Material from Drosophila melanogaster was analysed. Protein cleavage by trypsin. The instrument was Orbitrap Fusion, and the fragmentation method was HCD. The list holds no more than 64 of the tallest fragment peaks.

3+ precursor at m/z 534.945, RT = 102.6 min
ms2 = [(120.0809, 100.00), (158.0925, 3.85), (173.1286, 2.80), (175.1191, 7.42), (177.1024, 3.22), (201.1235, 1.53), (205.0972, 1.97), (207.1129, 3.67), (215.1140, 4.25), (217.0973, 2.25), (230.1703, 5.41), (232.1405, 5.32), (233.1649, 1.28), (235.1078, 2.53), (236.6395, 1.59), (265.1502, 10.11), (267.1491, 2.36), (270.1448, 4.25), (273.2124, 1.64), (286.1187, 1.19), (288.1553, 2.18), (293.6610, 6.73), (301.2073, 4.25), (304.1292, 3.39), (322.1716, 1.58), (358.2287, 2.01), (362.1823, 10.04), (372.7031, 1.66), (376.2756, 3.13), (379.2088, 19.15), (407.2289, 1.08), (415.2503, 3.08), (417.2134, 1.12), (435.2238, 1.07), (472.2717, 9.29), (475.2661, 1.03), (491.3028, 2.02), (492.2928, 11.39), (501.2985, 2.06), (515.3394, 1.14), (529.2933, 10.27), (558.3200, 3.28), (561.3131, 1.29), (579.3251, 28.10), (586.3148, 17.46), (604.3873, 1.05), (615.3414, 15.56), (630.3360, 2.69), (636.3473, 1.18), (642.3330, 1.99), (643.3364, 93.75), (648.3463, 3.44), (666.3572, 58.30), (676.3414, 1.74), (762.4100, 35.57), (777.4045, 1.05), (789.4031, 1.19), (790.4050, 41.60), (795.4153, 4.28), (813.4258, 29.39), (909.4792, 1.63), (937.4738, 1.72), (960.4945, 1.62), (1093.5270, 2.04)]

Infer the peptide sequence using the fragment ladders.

A precursor at m/z 534.945 with charge 3+ means a neutral mass of 1601.813 Da.

y series (read from the C-terminus; start 19.018, water plus a proton):
y1 175.1191: +156.1013 = R
y2 232.1405: +57.0214 = G
y3 379.2088: +147.0683 = F
y4 492.2928: +113.0840 = L/I
y5 579.3251: +87.0323 = S
y6 666.3572: +87.0321 = S
y7 813.4258: +147.0686 = F
y8 960.4945: +147.0687 = F
From the last y ion up to MH+: 642.33 = an unresolved gap

b series, N-terminal residue first, counted from a proton (1.007):
b1 301.2073: +300.2000 = A with the terminal +229.16
b2 358.2287: +57.0214 = G
b3 415.2503: +57.0216 = G
b4 472.2717: +57.0214 = G
b5 529.2933: +57.0216 = G
b6 586.3148: +57.0215 = G
b7 643.3364: +57.0216 = G
b8 790.4050: +147.0686 = F
b9 937.4738: +147.0688 = F

The matching peptide is (+229.16)-AGGGGGGFFSSIFGR; 1601.815 Da is its calculated mass. The masses do not tell L from I, so that choice is not read from the ladders.

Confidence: 0.99
Fragment matches:
- imm F, 120.0809
- b7, 643.3364
- y6, 666.3572
- b8, 790.4050
- a8, 762.4100
- y7, 813.4258
- y5, 579.3251
- y3, 379.2088
- b6, 586.3148
- a7, 615.3414
- y4, 492.2928
- b5, 529.2933
- y3-NH3, 362.1823
- b4, 472.2717
- y1, 175.1191
- tag ion, 230.1703
- y2, 232.1405
- y7-H2O, 795.4153
- internal SSI-H2O, 270.1448
- y2-NH3, 215.1140
- b1, 301.2073
- y1-NH3, 158.0925
- internal FS-CO, 207.1129
- y6-H2O, 648.3463
- a6, 558.3200
- internal GF-CO, 177.1024
- b3, 415.2503
- internal SI-CO, 173.1286
- internal FS, 235.1078
- internal FS-H2O, 217.0973
- internal SSI, 288.1553
- a5, 501.2985
- b11-H2O, 1093.5270
- b2, 358.2287
- internal GF, 205.0972
- b9, 937.4738
- a1, 273.2124
- a9, 909.4792
- y8, 960.4945
- internal SI, 201.1235
- y5-H2O, 561.3131
- internal FSSI, 435.2238
- y4-NH3, 475.2661